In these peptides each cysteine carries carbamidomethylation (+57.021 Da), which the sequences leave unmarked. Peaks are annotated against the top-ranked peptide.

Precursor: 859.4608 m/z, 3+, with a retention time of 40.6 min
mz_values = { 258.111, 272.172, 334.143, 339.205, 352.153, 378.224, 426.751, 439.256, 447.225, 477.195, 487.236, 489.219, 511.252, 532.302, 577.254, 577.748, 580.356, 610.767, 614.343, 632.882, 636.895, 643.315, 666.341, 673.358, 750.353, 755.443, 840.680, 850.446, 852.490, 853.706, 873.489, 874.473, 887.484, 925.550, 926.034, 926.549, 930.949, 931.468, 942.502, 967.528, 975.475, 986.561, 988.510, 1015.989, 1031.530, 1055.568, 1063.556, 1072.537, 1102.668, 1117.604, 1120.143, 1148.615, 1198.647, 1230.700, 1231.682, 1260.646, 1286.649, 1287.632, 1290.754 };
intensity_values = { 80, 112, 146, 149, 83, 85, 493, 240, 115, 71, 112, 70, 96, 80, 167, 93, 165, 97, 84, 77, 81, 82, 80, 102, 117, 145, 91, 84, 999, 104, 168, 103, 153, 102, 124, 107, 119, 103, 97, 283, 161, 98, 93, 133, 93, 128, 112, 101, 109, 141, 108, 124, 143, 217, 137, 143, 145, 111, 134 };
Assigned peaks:
852.490  y8
426.751  y8²⁺
967.528  y9
439.256  int(PLLD)
975.475  b9
339.205  int(LPQ)
334.143  b3-H2O
1286.649  b12
755.443  y7
1290.754  y12
447.225  b4-H2O
1072.537  b10
511.252  int(PQDGL)
378.224  y7²⁺
352.153  b3
532.302  y10-NH3²⁺
Assignment: SYTLPQDGLPDVPLLDPPVVEVGR (0.90)
Elemental formula: C117H186N28O37
Source protein: Putative glutamine amidotransferase domain-containing protein (MXAN_5863, Q1D023)
Residues: 703-726
Precursor neutral mass: 2575.361 Da
Order not shown by the fragments: S1-T3, L4-L9, D11-V12, P13-L15, P18-R24

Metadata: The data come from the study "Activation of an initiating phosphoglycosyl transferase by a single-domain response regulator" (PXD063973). The sample material stems from Myxococcus xanthus DK 1622. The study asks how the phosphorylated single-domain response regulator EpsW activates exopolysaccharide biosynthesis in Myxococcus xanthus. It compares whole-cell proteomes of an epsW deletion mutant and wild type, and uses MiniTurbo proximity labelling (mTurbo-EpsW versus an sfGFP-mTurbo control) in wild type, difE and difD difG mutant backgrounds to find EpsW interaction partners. Sample conditions: strain: DK1622 background; material: cells. Protease: trypsin. Spectra were acquired by HCD fragmentation; the instrument was Orbitrap Exploris 480.